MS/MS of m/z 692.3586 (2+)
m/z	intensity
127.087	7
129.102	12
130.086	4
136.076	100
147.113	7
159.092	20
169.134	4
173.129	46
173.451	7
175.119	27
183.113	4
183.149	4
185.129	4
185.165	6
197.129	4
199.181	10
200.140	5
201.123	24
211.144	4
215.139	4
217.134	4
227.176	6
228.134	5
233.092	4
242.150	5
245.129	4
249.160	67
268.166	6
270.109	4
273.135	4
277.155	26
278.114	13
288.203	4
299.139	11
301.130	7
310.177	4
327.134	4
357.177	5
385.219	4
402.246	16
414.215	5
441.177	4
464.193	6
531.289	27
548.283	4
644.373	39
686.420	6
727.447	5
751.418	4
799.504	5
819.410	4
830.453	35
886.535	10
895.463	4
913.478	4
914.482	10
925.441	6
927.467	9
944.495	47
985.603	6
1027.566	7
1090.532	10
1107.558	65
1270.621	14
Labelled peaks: 136.08 imm Y | 159.09 imm W | 175.12 y(1) | 200.14 int(NI-CO) | 228.13 int(NI) | 249.16 a(2) | 273.14 int(NW-CO) | 277.16 b(2) | 278.11 int(YN) | 288.20 y(2) | 299.14 int(YY-CO) | 301.13 int(NW) | 327.13 int(YY) | 357.18 int(LEN) | 385.22 y(3)-NH3 | 402.25 y(3) | 414.22 int(NWL) | 441.18 int(YYN) | 464.19 int(YNW) | 531.29 y(4) | 644.37 y(5) | 830.45 y(6) | 927.47 y(7)-NH3 | 944.50 y(7) | 1090.53 y(8)-NH3 | 1107.56 y(8) | 1270.62 y(9)
Interpretation: IYYNWLENIR
Confidence: near certain
Modified residues: none
Calculated monoisotopic mass: 1382.6983 Da
Mass error: +3.1 ppm
Explained intensity: 69%
Bond coverage: 9 of 9
Source protein: Valine--tRNA ligase (valS, Q8RHK3)
Protein positions: 390-399
Precursor neutral mass: 1382.703 Da

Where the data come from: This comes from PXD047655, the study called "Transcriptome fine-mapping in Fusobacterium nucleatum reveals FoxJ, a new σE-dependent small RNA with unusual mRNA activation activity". Material from Fusobacterium nucleatum subsp. nucleatum ATCC 23726 was analysed. The sample: strain: ATCC 23726; material: cells; genome: NZ_CP028109.1. Digestion of the proteins employed trypsin. The fragmentation method was HCD, and the measurements were made on Orbitrap Fusion.